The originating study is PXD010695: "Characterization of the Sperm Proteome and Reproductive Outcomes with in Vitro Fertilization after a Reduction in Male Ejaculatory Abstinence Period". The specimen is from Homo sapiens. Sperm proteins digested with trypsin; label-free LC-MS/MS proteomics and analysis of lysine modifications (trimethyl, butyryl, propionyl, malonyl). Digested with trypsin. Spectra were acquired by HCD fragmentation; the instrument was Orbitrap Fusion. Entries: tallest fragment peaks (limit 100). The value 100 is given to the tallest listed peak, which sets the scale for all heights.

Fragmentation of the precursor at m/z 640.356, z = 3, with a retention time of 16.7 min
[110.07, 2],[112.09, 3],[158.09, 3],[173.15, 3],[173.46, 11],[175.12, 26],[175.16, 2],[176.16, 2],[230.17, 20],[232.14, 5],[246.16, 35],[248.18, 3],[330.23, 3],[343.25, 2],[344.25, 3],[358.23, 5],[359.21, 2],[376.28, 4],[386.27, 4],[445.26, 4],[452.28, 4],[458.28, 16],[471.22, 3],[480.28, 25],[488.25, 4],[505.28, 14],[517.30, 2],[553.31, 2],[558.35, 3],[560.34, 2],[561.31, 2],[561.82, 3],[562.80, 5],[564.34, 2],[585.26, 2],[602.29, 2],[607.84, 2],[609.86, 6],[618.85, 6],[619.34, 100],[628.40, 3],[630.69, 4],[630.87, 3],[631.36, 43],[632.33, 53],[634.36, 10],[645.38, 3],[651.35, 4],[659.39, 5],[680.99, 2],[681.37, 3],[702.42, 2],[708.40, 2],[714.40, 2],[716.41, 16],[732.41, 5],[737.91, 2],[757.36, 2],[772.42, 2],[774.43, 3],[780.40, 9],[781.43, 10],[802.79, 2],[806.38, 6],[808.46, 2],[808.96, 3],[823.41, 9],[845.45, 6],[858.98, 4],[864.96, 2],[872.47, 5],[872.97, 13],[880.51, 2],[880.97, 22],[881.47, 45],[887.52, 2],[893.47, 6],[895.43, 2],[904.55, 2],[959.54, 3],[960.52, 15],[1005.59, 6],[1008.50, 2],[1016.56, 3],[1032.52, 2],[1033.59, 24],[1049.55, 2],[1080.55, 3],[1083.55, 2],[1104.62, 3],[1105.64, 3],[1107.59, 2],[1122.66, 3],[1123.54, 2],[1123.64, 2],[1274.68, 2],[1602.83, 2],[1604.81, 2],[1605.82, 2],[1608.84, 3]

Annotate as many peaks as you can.
175.12  y1+
488.25  y4+
602.29  y5+
959.54  y6+
480.28  y6++
1274.68  y9+
681.37  y10++
737.91  y11++
781.43  y12++
358.23  b1+
445.26  b2+
558.35  b3+
645.38  b4+
732.41  b5+
960.52  b7+
659.39  b8++
716.41  b9++
808.46  b11++
872.97  b12++
158.09  y1-NH3+
471.22  y4-NH3+
585.26  y5-NH3+
772.42  y12-H2O++
714.40  b5-H2O+
330.23  a1+
634.36  prec-H2O+++
112.09  immonium R-NH3
230.17  intact tag
808.96  b11++ isotope

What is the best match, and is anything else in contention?
(tmt)-QSLSSIDK(tmt)NPSER
Conf.: 0.99
Further peaks fit a co-eluting peptide: (tmt)-RIEYIEAR (2+, m/z 639.87): y2+ 246.16, b3+ 628.40, y5+ 651.35, y7+ 893.47, b5+ 904.55, b6+ 1033.59, b7+ 1104.62